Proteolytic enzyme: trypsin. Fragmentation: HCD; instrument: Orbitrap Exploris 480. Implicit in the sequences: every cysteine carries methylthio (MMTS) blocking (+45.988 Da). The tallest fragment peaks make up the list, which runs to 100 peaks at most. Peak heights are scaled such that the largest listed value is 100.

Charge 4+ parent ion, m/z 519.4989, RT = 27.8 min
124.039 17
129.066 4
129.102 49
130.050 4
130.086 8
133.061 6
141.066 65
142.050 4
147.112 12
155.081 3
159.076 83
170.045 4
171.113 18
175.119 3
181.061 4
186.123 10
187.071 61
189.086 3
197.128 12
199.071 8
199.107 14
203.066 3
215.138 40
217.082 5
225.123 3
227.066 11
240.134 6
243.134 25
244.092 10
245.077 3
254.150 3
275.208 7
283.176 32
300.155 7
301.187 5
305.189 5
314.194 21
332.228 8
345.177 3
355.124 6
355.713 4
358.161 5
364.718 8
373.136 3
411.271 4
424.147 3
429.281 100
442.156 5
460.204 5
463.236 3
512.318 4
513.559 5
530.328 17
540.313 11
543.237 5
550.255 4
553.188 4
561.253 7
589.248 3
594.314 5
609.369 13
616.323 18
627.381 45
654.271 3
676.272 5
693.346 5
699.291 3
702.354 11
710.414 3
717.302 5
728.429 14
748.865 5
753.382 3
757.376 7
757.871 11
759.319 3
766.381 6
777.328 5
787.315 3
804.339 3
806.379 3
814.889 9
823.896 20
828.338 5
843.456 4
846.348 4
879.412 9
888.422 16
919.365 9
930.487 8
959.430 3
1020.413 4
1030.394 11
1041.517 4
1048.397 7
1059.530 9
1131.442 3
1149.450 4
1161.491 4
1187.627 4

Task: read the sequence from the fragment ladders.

Taking the precursor at m/z 519.4989 with its charge of 4+, we get a neutral mass of 2073.966 Da.

Beginning at water plus a proton (19.018), read the y ions from the C-terminus:
y1 147.112: +128.094 = K
y2 275.208: +128.096 = K
y3 332.228: +57.020 = G
y4 429.281: +97.053 = P
y5 530.328: +101.047 = T
y6 627.381: +97.053 = P
y7 728.429: +101.048 = T
y8 843.456: +115.027 = D
y9 930.487: +87.031 = S
y10 1059.530: +129.043 = E
y11 1187.627: +128.097 = K
Step from the final y ion to the whole peptide (MH+): 887.35 = residues not identified by this step

b ions, from the N-terminus, starting at a proton (1.007):
b 187.071: +186.064 = possibly W, or A + D, or E + G (order not shown)
b 300.155: +113.084 = L/I
b 759.319: +459.164 = residues not identified by this step

Across the two ladders, b 759.319 to the complement of y 1187.627: 129.04 = E

Putting the steps together: [gap 186.064]L[gap 459.164]EKESDTPTPGKK. This is not a full sequence. Any L could be I.

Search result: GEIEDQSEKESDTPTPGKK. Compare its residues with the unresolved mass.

GE weighs 186.064, for the gap of 186.064.
EDQS weighs 459.160, for the gap of 459.164.
Calculated mass 2073.970 Da; observed 2073.966 Da.

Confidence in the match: 99%
Fragment matches:
129.102 → y1-18
130.086 → y1-17
147.112 → y1
155.081 → internal PG
159.076 → a2
171.113 → internal TP-28
186.123 → internal GK
187.071 → b2
189.086 → internal SE-28
199.071 → internal SE-18
199.107 → internal TP
203.066 → internal SD
215.138 → internal EI-28
217.082 → internal SE
225.123 → internal EI-18
227.066 → internal ED-18
243.134 → internal EI
244.092 → internal DQ
245.077 → internal ED
275.208 → y2
283.176 → internal PGK
300.155 → b3
305.189 → y6-18^2
314.194 → y6^2
332.228 → y3
345.177 → internal SEK
355.124 → internal EDQ-18
355.713 → y7-18^2
358.161 → internal IED
364.718 → y7^2
373.136 → internal EDQ
411.271 → y4-18
429.281 → y4
460.204 → internal KESD
512.318 → y5-18
530.328 → y5
594.314 → y11^2
609.369 → y6-18
627.381 → y6
654.271 → b6-18
693.346 → y13-18^2
702.354 → y13^2
710.414 → y7-18
728.429 → y7
757.376 → y14-18^2
757.871 → y14-17^2
759.319 → b7
766.381 → y14^2
814.889 → y15-18^2
823.896 → y15^2
843.456 → y8
879.412 → y16-18^2
888.422 → y16^2
930.487 → y9
1041.517 → y10-18
1059.530 → y10
1187.627 → y11